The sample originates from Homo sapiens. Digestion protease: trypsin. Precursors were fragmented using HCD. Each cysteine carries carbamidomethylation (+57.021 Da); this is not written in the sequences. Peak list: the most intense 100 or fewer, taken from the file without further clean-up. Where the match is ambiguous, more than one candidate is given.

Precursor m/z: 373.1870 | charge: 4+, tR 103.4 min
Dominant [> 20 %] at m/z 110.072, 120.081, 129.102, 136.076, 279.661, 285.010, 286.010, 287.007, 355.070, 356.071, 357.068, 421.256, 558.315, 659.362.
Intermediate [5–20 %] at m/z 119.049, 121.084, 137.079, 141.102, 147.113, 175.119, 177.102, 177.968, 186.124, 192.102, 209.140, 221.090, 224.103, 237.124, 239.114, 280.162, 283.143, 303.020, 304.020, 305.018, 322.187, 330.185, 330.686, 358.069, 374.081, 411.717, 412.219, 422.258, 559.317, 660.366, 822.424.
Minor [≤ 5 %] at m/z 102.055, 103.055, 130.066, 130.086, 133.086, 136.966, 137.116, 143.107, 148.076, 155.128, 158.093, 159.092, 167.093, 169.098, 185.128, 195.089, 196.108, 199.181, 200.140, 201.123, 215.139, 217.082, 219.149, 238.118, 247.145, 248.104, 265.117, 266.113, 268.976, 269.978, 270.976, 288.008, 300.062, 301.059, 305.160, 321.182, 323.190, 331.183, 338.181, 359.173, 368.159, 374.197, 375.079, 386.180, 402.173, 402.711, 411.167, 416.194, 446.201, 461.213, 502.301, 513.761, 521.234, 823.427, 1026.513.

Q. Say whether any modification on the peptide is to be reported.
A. No, none.

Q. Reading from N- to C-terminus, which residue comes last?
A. R (arginine).

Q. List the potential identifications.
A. DGKYGFYTHVFR - very high, 99%

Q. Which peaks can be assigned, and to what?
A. imm H at 110.07, imm F at 120.08, imm F isotope at 121.08, imm Y at 136.08, imm Y isotope at 137.08, y1-NH3 at 158.09, y1 at 175.12, internal GK at 186.12, internal VF-CO at 219.15, internal YG at 221.09, internal YT-CO at 237.12, internal TH at 239.11, internal VF at 247.15, internal YT at 265.12, y4++ at 279.66, y4++ isotope at 280.16, b3-H2O at 283.14, y2-NH3 at 305.16, y5-H2O++ at 321.18, y2 at 322.19, y2 isotope at 323.19, y5++ at 330.19, y5++ isotope at 330.69, internal THV at 338.18, internal YGF at 368.16, y6-H2O++ at 402.71, y6++ at 411.72, y6++ isotope at 412.22, y3 at 421.26, y3 isotope at 422.26, b4-H2O at 446.20, y8++ at 513.76, b5 at 521.23, y4 at 558.32, y4 isotope at 559.32, y5 at 659.36, y5 isotope at 660.37, y6 at 822.42, y6 isotope at 823.43, y8 at 1026.51

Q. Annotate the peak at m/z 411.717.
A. Ion y6++ is the peak at m/z 411.717: the last 6 residues (YTHVFR), charge 2+.